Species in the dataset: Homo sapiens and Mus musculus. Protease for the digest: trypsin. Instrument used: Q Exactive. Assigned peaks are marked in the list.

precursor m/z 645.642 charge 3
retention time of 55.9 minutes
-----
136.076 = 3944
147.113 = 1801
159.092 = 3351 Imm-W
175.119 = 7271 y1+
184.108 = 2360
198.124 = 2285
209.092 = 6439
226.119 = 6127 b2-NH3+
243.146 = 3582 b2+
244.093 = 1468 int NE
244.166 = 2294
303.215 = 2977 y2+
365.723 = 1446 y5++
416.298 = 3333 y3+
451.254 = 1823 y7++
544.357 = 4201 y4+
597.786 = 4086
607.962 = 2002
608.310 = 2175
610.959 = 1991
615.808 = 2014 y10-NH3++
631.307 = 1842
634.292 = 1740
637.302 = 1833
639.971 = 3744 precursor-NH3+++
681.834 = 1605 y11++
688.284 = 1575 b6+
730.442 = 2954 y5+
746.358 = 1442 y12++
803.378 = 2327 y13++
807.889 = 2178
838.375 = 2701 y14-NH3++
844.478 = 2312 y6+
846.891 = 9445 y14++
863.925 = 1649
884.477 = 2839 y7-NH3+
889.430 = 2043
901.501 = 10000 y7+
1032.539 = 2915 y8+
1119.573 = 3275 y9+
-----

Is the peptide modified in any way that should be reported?
None.

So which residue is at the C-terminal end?
R, that is, arginine.

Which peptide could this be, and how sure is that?
NKSNEDQSMGNWQIKR
P(correct): 99%
Also possible: none

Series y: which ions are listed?
y1, y2, y3, y4, y5, y6, y7, y8, y9, y11, y12, y13 and y14.

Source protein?
Prelamin-A/C (LMNA, P02545, Homo sapiens), residues 456 to 471.